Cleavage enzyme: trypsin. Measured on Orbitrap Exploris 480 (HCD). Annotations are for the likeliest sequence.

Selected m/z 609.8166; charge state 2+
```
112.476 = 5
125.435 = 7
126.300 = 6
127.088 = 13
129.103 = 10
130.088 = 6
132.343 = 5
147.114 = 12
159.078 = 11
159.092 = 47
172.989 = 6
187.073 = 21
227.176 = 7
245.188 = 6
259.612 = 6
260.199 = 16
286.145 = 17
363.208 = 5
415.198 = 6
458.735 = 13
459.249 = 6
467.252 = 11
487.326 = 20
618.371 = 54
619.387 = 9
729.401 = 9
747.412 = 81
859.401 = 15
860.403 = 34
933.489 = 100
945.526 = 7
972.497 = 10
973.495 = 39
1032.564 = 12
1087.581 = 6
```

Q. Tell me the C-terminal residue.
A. K, that is, lysine.

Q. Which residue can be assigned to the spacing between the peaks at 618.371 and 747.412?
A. The peaks are 129.041 apart, matching glutamate (E) with residue mass 129.043.

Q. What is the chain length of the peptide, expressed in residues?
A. Peptide length = 11 residues.

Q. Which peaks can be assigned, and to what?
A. y1 +K = 147.11, y2 +I = 260.20, y5 +GGL = 487.33, y6 +M = 618.37, y7 +E = 747.41, y8 +W = 933.49, y8²⁺ = 467.25, y9 +V = 1032.56, b2 +AD = 187.07, b3 +V = 286.15, y1-H2O = 129.10, y1-NH3 = 130.09, y7-H2O = 729.40, y8-NH3²⁺ = 458.74, a2 = 159.08, internal LI = 227.18, internal VWE = 415.20, immonium W = 159.09

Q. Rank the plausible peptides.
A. ADVWEMGGLIK
Estimated confidence: secure, 99%